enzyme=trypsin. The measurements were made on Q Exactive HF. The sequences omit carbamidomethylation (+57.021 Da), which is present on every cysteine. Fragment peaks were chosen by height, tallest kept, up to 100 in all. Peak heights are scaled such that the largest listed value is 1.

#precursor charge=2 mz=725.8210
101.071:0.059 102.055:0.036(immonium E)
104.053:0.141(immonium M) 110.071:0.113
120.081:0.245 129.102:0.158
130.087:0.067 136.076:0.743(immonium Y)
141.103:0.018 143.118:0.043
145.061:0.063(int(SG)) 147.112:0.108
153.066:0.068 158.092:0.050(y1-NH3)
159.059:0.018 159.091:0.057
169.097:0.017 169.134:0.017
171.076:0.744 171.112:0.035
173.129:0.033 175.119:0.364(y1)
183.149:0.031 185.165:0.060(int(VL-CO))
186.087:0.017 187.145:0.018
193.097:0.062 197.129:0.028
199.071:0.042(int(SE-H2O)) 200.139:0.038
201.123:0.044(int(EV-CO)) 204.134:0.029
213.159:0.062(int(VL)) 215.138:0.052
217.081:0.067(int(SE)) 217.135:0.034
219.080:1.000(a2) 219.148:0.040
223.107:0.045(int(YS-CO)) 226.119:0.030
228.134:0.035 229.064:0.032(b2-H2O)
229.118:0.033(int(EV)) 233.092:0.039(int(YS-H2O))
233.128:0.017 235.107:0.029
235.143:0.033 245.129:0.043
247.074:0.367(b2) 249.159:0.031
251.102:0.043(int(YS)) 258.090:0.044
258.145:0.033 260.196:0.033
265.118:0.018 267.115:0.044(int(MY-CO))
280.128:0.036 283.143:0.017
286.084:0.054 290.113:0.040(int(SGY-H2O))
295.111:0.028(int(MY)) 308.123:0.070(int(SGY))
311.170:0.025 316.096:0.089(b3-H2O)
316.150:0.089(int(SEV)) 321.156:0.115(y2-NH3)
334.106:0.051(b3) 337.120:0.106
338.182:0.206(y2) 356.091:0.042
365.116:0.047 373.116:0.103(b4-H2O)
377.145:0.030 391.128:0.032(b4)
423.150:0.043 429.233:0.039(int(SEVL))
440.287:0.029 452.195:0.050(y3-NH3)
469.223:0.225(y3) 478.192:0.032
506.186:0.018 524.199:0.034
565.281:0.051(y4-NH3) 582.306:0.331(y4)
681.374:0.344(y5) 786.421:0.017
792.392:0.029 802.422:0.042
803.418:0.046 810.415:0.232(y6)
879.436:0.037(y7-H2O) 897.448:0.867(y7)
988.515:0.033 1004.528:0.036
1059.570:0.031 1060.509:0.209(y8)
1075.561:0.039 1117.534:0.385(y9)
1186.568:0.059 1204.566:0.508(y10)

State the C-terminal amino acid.
Arginine, i.e. R.

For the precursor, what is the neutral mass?
It is 1449.627 Da, since (m/z − 1.00728) × 2 gives that value.

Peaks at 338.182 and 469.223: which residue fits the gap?
It works out to 131.041, which fits methionine (M) (residue mass 131.040).

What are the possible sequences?
1) DMSGYSEVLMYR, 0.99

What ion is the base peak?
The peak at m/z 219.080 is assigned to a2, which represents the first 2 residues (DM), charge 1+, minus CO.

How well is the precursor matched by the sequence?
+0.4 ppm, based on a calculated m/z of 725.8207.

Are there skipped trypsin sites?
There are none.